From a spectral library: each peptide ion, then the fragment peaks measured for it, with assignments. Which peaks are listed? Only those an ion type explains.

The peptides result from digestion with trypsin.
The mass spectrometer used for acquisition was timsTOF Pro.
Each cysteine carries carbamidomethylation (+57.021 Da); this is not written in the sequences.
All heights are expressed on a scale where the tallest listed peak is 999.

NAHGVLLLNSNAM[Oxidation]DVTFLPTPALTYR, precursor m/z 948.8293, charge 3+
[439.227, 22] "y3"
[479.233, 21] "b5"
[516.295, 35] "y9++"
[592.314, 30] "b6"
[602.823, 45] "b12++"
[705.398, 120] "b7"
[720.398, 120] "y6"
[818.485, 105] "b8"
[918.501, 999] "y8"
[932.531, 31] "b9"
[954.982, 66] "b18-H2O++"
[955.470, 68] "b18-NH3++"
[1031.584, 171] "y9"
[1115.591, 42] "b11-H2O"
[1133.603, 36] "b11"
[1178.654, 87] "y10"
[1279.701, 140] "y11"
[1351.670, 44] "b13"
[1449.682, 67] "b14-NH3"
[1466.700, 160] "b14"
[1537.774, 116] "a15"
[1547.744, 97] "b15-H2O"
[1565.774, 133] "b15"
[1648.801, 325] "b16-H2O"
[1666.821, 205] "b16"
[1795.867, 198] "b17-H2O"
[1813.885, 111] "b17"
[1908.953, 91] "b18-H2O"
[1926.966, 255] "b18"
[2024.030, 32] "b19"
Match probability: 0.98